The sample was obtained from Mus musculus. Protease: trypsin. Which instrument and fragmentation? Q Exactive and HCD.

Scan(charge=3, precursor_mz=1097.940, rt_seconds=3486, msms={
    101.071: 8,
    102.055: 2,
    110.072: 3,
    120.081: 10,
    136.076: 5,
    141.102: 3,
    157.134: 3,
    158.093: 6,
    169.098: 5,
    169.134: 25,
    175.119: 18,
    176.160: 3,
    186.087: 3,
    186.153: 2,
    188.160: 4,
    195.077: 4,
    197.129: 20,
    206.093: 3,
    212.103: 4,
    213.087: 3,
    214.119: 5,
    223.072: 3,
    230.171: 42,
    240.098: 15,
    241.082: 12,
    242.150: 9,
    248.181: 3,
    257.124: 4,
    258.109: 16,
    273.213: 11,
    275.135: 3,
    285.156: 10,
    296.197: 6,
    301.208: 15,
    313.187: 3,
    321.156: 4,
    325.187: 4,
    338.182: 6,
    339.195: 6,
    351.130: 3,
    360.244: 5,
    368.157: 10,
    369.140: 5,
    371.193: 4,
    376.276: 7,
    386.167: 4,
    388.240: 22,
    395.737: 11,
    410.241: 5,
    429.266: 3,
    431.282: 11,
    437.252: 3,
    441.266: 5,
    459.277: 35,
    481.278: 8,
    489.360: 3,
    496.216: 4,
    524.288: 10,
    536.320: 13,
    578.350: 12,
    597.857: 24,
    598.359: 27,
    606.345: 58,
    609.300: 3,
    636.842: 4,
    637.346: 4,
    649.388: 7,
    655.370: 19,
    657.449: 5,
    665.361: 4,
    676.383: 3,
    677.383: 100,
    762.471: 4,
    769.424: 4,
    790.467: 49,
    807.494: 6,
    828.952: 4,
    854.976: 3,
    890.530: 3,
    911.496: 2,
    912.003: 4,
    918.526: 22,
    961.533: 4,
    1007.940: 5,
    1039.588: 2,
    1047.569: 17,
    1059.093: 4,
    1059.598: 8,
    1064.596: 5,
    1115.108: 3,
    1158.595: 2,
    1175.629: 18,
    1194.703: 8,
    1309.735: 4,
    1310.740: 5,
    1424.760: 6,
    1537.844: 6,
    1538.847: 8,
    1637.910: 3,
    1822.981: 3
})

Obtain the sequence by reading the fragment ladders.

The neutral mass calculated from the precursor m/z 1097.940 and charge 3+ is 3290.798 Da.

y ladder (C-terminus first), start = water + proton (19.018):
y1 175.119: +156.101 = R
y2 338.182: +163.063 = Y
y3 437.252: +99.070 = V
y4 536.320: +99.068 = V
y5 665.361: +129.041 = E
y? 1194.703: +529.342 = an open gap
y? 1309.735: +115.032 = D
y? 1424.760: +115.025 = D
y? 1537.844: +113.084 = L/I
Remaining mass between the last y ion and MH+: 1753.96 = an open gap

b ladder (N-terminus first), start = proton (1.007):
b1 301.208: +300.201 = A with the terminal +229.16
b2 388.240: +87.032 = S
b3 459.277: +71.037 = A
b4 606.345: +147.068 = F
b5 677.383: +71.038 = A
b6 790.467: +113.084 = L/I
b7 918.526: +128.059 = Q
b8 1047.569: +129.043 = E
b9 1175.629: +128.060 = Q

From b 1175.629, y 1537.844 and the neutral mass: 579.34 = an open gap

Together the steps give [TMT6plex]-ASAFALQEQ[579.34 Da]LDD[529.342 Da]EVVYR, with each open stretch written as its mass. L is written for L/I.

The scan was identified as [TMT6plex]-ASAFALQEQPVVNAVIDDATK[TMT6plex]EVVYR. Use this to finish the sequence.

The gap of 579.34 is PVVNAV, calculated 579.338.
The gap of 529.342 is ATK[TMT6plex], calculated 529.343.
Calculated mass 3290.792 Da; observed 3290.798 Da.

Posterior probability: 0.99
Explained peaks:
- Q immonium, 101.07
- E immonium, 102.06
- F immonium, 120.08
- Y immonium, 136.08
- y1-NH3, 158.09
- internal PV-CO, 169.13
- y1, 175.12
- internal NA, 186.09
- internal PV, 197.13
- internal VN, 214.12
- intact tag, 230.17
- internal QE-H2O, 240.10
- internal LQ, 242.15
- internal QE, 258.11
- a1, 273.21
- internal VNA, 285.16
- internal PVV, 296.20
- b1, 301.21
- internal ALQ, 313.19
- y2-NH3, 321.16
- internal QPV, 325.19
- y2, 338.18
- a2, 360.24
- internal QEQ-H2O, 368.16
- internal LQE, 371.19
- internal QEQ, 386.17
- b2, 388.24
- internal PVVN, 410.24
- a3, 431.28
- y3, 437.25
- b3-H2O, 441.27
- b3, 459.28
- internal PVVNA, 481.28
- y4, 536.32
- a4, 578.35
- y8++, 597.86
- y8++ M+1, 598.36
- b4, 606.35
- a5, 649.39
- y9++, 655.37
- y5, 665.36
- b5, 677.38
- a6, 762.47
- y11++, 769.42
- b6, 790.47
- a7, 890.53
- y14++, 911.50
- y14++ M+1, 912.00
- b7, 918.53
- b8, 1047.57
- y17++, 1059.09
- y17++ M+1, 1059.60
- b9-NH3, 1158.60
- b9, 1175.63
- y8, 1194.70
- y9, 1309.74
- y9 M+1, 1310.74
- y10, 1424.76
- y11, 1537.84
- y11 M+1, 1538.85